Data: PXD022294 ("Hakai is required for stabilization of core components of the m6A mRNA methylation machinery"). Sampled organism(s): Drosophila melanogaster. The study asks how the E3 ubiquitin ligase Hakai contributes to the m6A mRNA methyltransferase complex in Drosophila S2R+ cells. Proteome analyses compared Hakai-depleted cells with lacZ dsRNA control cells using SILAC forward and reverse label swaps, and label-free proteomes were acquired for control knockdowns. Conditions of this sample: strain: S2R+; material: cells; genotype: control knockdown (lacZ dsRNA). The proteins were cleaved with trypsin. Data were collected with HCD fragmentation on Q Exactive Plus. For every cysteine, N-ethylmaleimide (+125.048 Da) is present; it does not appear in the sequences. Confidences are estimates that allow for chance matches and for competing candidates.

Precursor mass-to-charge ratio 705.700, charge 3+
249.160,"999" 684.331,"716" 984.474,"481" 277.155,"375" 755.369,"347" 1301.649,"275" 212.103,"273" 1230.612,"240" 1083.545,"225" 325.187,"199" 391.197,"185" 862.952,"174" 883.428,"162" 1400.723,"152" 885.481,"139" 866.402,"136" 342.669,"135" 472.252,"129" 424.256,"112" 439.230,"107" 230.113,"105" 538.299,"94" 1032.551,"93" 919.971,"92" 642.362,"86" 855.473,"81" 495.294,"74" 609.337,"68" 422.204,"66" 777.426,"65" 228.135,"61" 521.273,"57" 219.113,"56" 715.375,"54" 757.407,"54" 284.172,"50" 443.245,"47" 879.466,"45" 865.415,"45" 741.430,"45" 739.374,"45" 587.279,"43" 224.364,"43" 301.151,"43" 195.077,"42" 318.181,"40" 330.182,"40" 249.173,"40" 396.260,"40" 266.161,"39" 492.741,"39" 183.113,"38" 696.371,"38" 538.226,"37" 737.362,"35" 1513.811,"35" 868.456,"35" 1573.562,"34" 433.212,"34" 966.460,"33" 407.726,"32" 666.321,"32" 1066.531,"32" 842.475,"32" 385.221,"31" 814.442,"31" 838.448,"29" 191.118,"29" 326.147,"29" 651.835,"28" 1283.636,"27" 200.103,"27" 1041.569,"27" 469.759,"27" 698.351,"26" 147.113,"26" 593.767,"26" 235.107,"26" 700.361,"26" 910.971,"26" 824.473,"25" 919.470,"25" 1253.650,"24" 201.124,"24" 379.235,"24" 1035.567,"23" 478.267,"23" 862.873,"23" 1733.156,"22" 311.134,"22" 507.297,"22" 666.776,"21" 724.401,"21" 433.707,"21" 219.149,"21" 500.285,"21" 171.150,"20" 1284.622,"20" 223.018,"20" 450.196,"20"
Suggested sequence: YINPNLVAFVTQAPDSTHK
Confidence: confident
Mods: none | Calculated mass: 2114.0797 Da | Bond coverage: 16 of 18 | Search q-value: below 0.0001 | Neutral mass: 2114.078 Da | Order not fixed by the main ion series: Y1-I2, P4-N5
Annotation:
249.16 → a2
684.33 → y6
984.47 → y9
277.16 → b2
755.37 → y7
1301.65 → y12
212.10 → int(NP)
1230.61 → y11
1083.55 → y10
325.19 → int(INP)
391.20 → b3
862.95 → y16++
883.43 → y8
1400.72 → y13
885.48 → b8
866.40 → y8-NH3
342.67 → y6++
472.25 → y4
424.26 → int(PNLV)
439.23 → int(INPN)
230.11 → int(TQ)
1032.55 → b9
919.97 → y17++
642.36 → int(PNLVAF)
495.29 → int(PNLVA)
228.14 → int(IN)
219.11 → int(AF)
715.38 → b6
757.41 → y14++
284.17 → y2
865.42 → y8-H2O
587.28 → y5
301.15 → int(TQA)
318.18 → int(VAF)
266.16 → y2-H2O
492.74 → y9++
183.11 → int(VT-H2O)
538.23 → int(PDSTH)
737.36 → y7-H2O
1513.81 → y14
868.46 → b8-NH3
433.21 → y8-H2O++
966.46 → y9-H2O
666.32 → y6-H2O
385.22 → y3
814.44 → b7
191.12 → int(AF-CO)
326.15 → int(NPN)
1283.64 → y12-H2O
200.10 → int(QA)
698.35 → b6-NH3
147.11 → y1
910.97 → y17-H2O++
201.12 → int(VT)
433.71 → y8-NH3++
1284.62 → y12-NH3